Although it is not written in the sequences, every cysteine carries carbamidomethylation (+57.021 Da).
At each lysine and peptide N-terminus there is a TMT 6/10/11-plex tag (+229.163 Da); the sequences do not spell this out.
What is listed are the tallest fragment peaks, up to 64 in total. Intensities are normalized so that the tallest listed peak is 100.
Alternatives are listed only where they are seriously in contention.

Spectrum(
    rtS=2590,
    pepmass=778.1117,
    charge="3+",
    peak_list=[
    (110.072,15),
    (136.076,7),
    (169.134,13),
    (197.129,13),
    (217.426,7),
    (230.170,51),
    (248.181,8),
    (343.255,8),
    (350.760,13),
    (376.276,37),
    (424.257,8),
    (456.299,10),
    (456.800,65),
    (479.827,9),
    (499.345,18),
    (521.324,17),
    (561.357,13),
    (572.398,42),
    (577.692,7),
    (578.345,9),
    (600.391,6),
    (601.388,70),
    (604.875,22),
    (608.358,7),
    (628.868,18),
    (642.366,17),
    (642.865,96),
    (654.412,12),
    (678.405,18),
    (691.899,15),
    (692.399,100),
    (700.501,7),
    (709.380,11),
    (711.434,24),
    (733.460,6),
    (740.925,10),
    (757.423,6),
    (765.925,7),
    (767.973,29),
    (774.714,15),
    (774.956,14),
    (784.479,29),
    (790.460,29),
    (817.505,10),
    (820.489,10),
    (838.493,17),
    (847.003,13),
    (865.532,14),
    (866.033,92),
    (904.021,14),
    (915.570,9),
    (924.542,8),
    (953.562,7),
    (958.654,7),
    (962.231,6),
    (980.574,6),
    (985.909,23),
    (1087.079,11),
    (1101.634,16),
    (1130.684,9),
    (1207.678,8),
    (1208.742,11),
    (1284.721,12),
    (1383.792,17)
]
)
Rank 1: VAVPHSPGLCTSLPDPVK
ID confidence: 0.90
Modified residues: only the fixed ones
Theoretical neutral mass: 2331.3026 Da
Precursor error: +4.6 ppm
Share of listed intensity explained: 18%
Bonds covered: 6 of 17
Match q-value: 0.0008
Precursor neutral mass: 2331.313 Da
Peak identities: [(376.276, "y1"), (572.398, "y3"), (784.479, "y5"), (499.345, "b3"), (733.460, "b5"), (820.489, "b6"), (709.380, "b12-H2O(2+)"), (765.925, "b13-H2O(2+)"), (110.072, "H immonium"), (230.170, "intact tag")]

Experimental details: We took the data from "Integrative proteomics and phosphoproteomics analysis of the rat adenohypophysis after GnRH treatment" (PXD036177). Sample source (organism): Rattus norvegicus. Sample details: material: adenohypophysis; multiplexed conditions: negative control and GnRH (gonadorelin) treated. Cleavage enzyme: trypsin. The instrument was Q Exactive HF, and the fragmentation method was HCD.